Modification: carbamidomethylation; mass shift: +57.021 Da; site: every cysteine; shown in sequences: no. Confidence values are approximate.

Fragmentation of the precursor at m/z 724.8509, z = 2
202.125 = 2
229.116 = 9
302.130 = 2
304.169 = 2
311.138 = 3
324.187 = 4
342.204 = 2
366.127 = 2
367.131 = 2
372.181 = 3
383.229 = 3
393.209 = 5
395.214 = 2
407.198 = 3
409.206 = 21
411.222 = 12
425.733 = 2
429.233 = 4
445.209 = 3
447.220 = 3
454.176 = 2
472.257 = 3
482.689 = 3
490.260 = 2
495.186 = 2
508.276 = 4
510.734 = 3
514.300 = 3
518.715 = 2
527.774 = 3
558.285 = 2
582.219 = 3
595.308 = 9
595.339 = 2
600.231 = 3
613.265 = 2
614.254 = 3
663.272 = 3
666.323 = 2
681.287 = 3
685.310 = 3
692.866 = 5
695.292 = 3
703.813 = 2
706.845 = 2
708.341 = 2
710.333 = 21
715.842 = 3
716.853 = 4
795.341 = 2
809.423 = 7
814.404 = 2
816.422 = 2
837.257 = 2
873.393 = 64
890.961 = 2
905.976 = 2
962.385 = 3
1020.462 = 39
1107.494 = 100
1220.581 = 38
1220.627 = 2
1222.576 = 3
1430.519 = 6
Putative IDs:
1. EVISFYDSVFDK (prob. 99%)
PTMs: none; Elemental formula: C68H97N13O22; Precursor mass error: +0.1 ppm; Intensity explained: 73%; From protein: Tetraspanin (cd81a, A0A6P6PQ49); Residues: 122-133; Order not shown by the fragments: E1-V2, F10-K12
Assignments:
- y3+ +FDK, 409.206
- y4+ +V, 508.276
- y5+ +S, 595.308
- y6+ +D, 710.333
- y7+ +Y, 873.393
- y8+ +F, 1020.462
- y8++, 510.734
- y9+ +S, 1107.494
- y10+ +I, 1220.581
- b2+ +EV, 229.116
- b3+ +I, 342.204
- b4+ +S, 429.233
- y4-H2O+, 490.260
- b3-H2O+, 324.187
- b4-H2O+, 411.222
- b5-H2O+, 558.285
- prec-H2O++, 715.842
- internal-FY, 311.138
- internal-YDS, 366.127

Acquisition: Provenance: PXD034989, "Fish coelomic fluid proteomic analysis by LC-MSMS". Enzymatic digestion was performed using trypsin. The mass spectrometer used for acquisition was timsTOF Pro.